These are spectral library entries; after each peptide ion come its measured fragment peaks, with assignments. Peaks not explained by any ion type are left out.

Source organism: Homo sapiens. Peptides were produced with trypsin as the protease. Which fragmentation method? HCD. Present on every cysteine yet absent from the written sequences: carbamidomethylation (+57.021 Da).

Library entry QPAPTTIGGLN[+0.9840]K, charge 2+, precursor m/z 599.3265
- 590.321, int 1.00 (p-H2O++)
- 489.266, int 0.62 (y(5))
- 703.397, int 0.49 (y(7))
- 901.497, int 0.48 (y(9))
- 208.108, int 0.48 (b(2)-H2O)
- 804.444, int 0.44 (y(8))
- 262.139, int 0.42 (y(2))
- 147.113, int 0.31 (y(1))
- 451.252, int 0.31 (y(9)++)
- 972.532, int 0.26 (y(10))
- 805.418, int 0.26 (b(9)-H2O)
- 129.102, int 0.26 (y(1)-H2O)
- 602.349, int 0.24 (y(6))
- 1033.528, int 0.24 (b(11)-H2O)
- 181.097, int 0.21 (int PT-H2O)
- 209.092, int 0.21 (b(2)-NH3)
- 171.113, int 0.18 (int IG)
- 130.086, int 0.15 (y(1)-NH3)
- 226.118, int 0.13 (b(2))
- 199.107, int 0.12 (int PT)
- 244.129, int 0.10 (y(2)-H2O)
- 280.129, int 0.10 (b(3)-NH3)
- 375.221, int 0.10 (y(3))
- 432.243, int 0.10 (y(4))
- 141.102, int 0.09 (int PA-CO)
- 578.293, int 0.09 (b(6)-H2O)
- 918.505, int 0.08 (b(10)-H2O)
- 279.144, int 0.08 (b(3)-H2O)
- 282.145, int 0.08 (int PTT-H2O)
- 169.097, int 0.08 (int PA)
- 297.156, int 0.07 (b(3))
- 343.160, int 0.07 (int GGLN[+0.9840])
- 300.155, int 0.06 (int PTT)
- 228.134, int 0.06 (int IGG)
- 748.396, int 0.05 (b(8)-H2O)
- 478.227, int 0.05 (b(5)-NH3)
Probability: 0.99

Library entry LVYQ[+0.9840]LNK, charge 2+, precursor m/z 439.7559
- 666.351, int 1.00 (y(5))
- 185.166, int 0.99 (a(2))
- 261.158, int 0.36 (y(2))
- 293.115, int 0.34 (int YQ[+0.9840])
- 374.242, int 0.30 (y(3))
- 213.161, int 0.19 (b(2))
- 136.077, int 0.19 (Imm-Y)
- 765.420, int 0.17 (y(6))
- 503.288, int 0.16 (y(4))
- 129.103, int 0.16 (y(1)-H2O)
- 265.120, int 0.13 (int YQ[+0.9840]-CO)
- 147.114, int 0.08 (y(1))
- 244.132, int 0.08 (y(2)-NH3)
- 406.200, int 0.07 (int YQ[+0.9840]L)
- 485.277, int 0.05 (y(4)-H2O)
- 263.141, int 0.03 (int VY)
- 357.217, int 0.03 (y(3)-NH3)
- 228.135, int 0.02 (int LN)
- 333.678, int 0.02 (y(5)++)
- 130.088, int 0.02 (y(1)-NH3)
- 235.145, int 0.02 (int VY-CO)
Probability: 0.99